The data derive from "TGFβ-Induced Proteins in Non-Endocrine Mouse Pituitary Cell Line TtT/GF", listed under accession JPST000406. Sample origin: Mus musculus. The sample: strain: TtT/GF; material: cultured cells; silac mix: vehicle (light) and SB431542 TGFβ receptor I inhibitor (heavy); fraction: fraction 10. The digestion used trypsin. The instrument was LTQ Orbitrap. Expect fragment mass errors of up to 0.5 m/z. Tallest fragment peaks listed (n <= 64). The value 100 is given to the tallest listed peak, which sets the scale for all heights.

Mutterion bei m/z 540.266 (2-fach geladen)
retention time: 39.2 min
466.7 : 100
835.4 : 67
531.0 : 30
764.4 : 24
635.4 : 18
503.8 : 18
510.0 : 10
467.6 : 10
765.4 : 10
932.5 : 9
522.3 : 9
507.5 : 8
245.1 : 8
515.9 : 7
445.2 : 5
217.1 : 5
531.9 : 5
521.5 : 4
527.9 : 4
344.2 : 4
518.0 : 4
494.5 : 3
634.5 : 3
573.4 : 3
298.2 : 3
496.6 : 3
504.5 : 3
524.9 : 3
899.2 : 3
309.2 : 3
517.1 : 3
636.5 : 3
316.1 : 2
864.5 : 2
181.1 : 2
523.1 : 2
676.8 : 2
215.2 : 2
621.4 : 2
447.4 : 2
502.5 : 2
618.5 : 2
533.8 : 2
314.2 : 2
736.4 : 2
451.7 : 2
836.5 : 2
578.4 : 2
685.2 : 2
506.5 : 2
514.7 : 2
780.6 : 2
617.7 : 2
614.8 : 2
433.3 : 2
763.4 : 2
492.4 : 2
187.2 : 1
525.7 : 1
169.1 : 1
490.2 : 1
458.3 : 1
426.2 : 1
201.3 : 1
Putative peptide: FPAEQYYR[+6.0201] - 99%
Theoretical neutral mass: 1078.5179 Da; Explained intensity: 68%; Backbone bonds with an ion: 7 of 7; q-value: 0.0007; Protein's organism: Mus musculus; Neutral mass: 1078.517 Da
Assigned peaks: 466.7 is y7++; 835.4 is y6; 531.0 is parent-H2O++; 764.4 is y5; 635.4 is y4; 765.4 is y5 isotope; 932.5 is y7; 507.5 is y3; 245.1 is b2; 445.2 is b4; 217.1 is a2; 344.2 is y2; 573.4 is b5; 298.2 is b3-H2O; 899.2 is b7; 636.5 is y4 isotope; 316.1 is b3; 181.1 is y1; 836.5 is y6 isotope